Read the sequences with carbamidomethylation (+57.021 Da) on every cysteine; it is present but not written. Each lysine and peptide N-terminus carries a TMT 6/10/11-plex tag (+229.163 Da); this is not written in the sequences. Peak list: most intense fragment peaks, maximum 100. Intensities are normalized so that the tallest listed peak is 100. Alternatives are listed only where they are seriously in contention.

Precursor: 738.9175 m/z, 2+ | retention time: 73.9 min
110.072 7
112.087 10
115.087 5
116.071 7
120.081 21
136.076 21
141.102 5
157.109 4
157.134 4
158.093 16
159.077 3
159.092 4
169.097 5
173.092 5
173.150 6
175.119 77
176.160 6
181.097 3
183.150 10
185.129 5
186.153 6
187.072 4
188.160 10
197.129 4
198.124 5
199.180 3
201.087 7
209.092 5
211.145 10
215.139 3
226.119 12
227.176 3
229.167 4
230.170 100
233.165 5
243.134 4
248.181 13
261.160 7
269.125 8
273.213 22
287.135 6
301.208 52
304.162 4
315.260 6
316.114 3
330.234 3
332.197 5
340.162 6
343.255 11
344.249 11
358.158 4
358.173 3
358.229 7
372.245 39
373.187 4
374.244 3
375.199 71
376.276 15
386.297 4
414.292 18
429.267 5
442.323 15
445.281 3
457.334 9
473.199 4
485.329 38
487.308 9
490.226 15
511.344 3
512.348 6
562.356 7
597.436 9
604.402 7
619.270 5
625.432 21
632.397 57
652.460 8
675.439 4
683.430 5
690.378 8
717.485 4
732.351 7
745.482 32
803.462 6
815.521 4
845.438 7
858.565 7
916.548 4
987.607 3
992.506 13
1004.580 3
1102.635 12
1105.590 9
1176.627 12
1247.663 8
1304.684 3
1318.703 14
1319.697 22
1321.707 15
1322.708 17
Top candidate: AALFIIEDAER, near certain, 99%
Modifications: only the fixed ones; Formula: C64[13C]4H110N15[15N]O20; Share of listed intensity explained: 64%; Bond coverage: 10 of 10; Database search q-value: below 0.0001; Protein: cysteine synthase (Synpcc7942_0171, Q31RW6); Location: 91-101; Neutral mass: 1475.820 Da; Order not shown by the fragments: none
Labelled peaks:
112.09  immonium R-NH3
120.08  immonium F
157.11  y1-H2O
157.13  int(AL-CO)
158.09  y1-NH3
159.08  int(DA-CO)
173.09  int(AE-CO)
175.12  y1
185.13  int(AL)
187.07  int(DA)
199.18  int(II-CO)
201.09  int(AE)
215.14  int(IE-CO)
227.18  int(II)
230.17  intact tag
233.17  int(LF-CO)
243.13  int(IE)
261.16  int(LF)
273.21  a1
287.14  y2-NH3
301.21  b1
304.16  y2
316.11  int(EDA)
332.20  int(ALF)
344.25  a2
358.16  int(IED)
358.17  y3-NH3
372.25  b2
374.24  int(LFI)
375.20  y3
445.28  int(ALFI)
457.33  a3
473.20  y4-NH3
485.33  b3
490.23  y4
604.40  a4
619.27  y5
632.40  b4
717.49  a5
732.35  y6
745.48  b5
845.44  y7
858.57  b6
987.61  b7
992.51  y8
1102.64  b8
1105.59  y9
1176.63  y10
Likely interfering peptide: QAFNILWK, charge 2, m/z 739.45; its peaks: y1 376.28, b2 429.27, y2 562.36, y3 675.44, b4 690.38, b5 803.46, b6 916.55

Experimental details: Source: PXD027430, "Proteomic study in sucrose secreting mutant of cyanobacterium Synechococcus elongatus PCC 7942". Sample: Synechococcus elongatus PCC 7942 = FACHB-805. Sample conditions: strain: PCC 7942. Proteolysis: trypsin. Acquisition instrument: Q Exactive HF.